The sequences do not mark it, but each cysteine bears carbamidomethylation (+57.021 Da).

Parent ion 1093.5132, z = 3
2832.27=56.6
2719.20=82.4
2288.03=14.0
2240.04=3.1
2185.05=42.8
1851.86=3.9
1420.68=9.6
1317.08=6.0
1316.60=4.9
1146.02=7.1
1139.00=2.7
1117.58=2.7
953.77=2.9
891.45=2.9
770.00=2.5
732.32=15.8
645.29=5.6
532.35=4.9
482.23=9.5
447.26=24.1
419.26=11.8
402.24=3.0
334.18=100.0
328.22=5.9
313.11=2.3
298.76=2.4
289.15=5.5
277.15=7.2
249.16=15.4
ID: GLYLLSDEVYSGYSFRPFESVHSYGYDK, probability 0.90
PTMs: none; Chemical formula: C153H212N34O47; Calculated mass: 3277.5244 Da; Error: -2.0 ppm; Bond coverage: 8 of 27; Source protein: Aminotransferase (aspC, A0A060HHE7); Position in protein: 280-307; Neutral mass: 3277.518 Da; Order not shown by the fragments: G1-Y3, D7-E8, V9-H22, G25-K28
Assignments: 482.23 (y4); 645.29 (y5); 732.32 (y6); 1316.60 (y22++); 2719.20 (y23); 2832.27 (y24); 334.18 (b3); 447.26 (b4); 891.45 (b8); 419.26 (a4); 249.16 (internal LY-CO); 277.15 (internal LY)

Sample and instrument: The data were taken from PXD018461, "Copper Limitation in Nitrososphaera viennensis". Organism: Nitrososphaera viennensis EN76. Proteins were proteolysed with trypsin. The mass spectrometer used for acquisition was Q Exactive Plus. Multiply charged fragments may be listed at their singly charged m/z, since the data were charge-deconvoluted.